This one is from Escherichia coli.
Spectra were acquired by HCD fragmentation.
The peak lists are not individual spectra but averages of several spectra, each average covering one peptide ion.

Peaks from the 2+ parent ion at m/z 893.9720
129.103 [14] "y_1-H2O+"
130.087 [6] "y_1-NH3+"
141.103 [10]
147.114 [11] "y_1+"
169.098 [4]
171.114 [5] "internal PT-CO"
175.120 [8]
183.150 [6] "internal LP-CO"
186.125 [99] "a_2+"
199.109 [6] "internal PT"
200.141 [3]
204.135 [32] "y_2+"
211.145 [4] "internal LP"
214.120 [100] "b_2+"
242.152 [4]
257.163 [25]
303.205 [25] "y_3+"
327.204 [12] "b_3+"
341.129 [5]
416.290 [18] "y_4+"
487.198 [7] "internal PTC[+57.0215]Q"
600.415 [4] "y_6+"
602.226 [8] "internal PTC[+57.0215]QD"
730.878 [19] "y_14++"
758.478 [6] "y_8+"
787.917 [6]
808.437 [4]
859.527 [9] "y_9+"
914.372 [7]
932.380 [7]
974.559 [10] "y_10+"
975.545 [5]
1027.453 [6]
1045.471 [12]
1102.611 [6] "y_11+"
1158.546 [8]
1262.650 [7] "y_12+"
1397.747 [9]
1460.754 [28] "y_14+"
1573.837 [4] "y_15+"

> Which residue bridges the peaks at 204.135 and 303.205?
Difference 99.070, in line with valine (V) (residue mass 99.068).

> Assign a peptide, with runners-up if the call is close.
[+57.0215]-GVLPTC[+57.0215]QDTGTAIIVGK (99%)